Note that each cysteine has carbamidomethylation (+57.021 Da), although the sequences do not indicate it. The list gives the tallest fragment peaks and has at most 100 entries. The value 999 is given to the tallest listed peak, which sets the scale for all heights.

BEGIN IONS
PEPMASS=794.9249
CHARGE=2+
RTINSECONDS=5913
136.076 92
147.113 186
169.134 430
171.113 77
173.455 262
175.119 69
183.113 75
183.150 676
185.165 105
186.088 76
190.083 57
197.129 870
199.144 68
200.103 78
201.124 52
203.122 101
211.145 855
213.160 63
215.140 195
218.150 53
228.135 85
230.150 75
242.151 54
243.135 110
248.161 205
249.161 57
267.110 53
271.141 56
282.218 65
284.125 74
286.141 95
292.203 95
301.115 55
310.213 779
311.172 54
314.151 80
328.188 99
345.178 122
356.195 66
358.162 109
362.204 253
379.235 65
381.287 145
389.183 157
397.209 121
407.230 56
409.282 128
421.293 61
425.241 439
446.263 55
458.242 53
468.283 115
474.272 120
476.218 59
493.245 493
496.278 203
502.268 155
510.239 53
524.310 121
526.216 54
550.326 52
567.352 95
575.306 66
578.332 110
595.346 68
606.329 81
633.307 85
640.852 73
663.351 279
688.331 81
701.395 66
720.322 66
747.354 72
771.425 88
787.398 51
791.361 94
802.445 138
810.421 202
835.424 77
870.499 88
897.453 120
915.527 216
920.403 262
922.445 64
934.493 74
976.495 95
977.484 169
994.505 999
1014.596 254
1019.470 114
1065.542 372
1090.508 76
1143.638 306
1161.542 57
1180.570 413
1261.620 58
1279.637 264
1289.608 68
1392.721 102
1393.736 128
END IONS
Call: VPLVDAPSFGIMNTK (confidence 0.99)
Calculated mass: 1587.8331 Da | Mass error: +1.4 ppm | Matched intensity: 66% | Backbone bonds with an ion: 13 of 14 | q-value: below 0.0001 | Protein: Glucose-1-phosphate adenylyltransferase (glgC, Q8RF63) | Protein positions: 159-173
What each peak is:
m/z 147.113: y1
m/z 248.161: y2
m/z 362.204: y3
m/z 493.245: y4
m/z 606.329: y5
m/z 663.351: y6
m/z 810.421: y7
m/z 897.453: y8
m/z 994.505: y9
m/z 1065.542: y10
m/z 1180.570: y11
m/z 1279.637: y12
m/z 1392.721: y13
m/z 197.129: b2
m/z 310.213: b3
m/z 409.282: b4
m/z 524.310: b5
m/z 595.346: b6
m/z 230.150: y2-H2O
m/z 345.178: y3-NH3
m/z 476.218: y4-NH3
m/z 976.495: y9-H2O
m/z 977.484: y9-NH3
m/z 1261.620: y12-H2O
m/z 292.203: b3-H2O
m/z 169.134: a2
m/z 282.218: a3
m/z 381.287: a4
m/z 567.352: a6
m/z 171.113: int GI
m/z 183.150: int PL-CO
m/z 185.165: int LV-CO
m/z 211.145: int PL
m/z 213.160: int LV
m/z 284.125: int DAP
m/z 286.141: int VDA
m/z 328.188: int LVD
m/z 389.183: int PSFG
m/z 425.241: int PLVD
m/z 496.278: int PLVDA
m/z 502.268: int PSFGI
m/z 633.307: int PSFGIM
m/z 1393.736: y13 iso1

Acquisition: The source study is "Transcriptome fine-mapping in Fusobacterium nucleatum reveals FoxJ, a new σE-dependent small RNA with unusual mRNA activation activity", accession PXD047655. The sample originates from Fusobacterium nucleatum subsp. nucleatum ATCC 23726. Sample conditions: strain: ATCC 23726; material: cells; genome: NZ_CP028109.1. Enzyme used for proteolysis: trypsin. MS instrument: Orbitrap Fusion | fragmentation: HCD.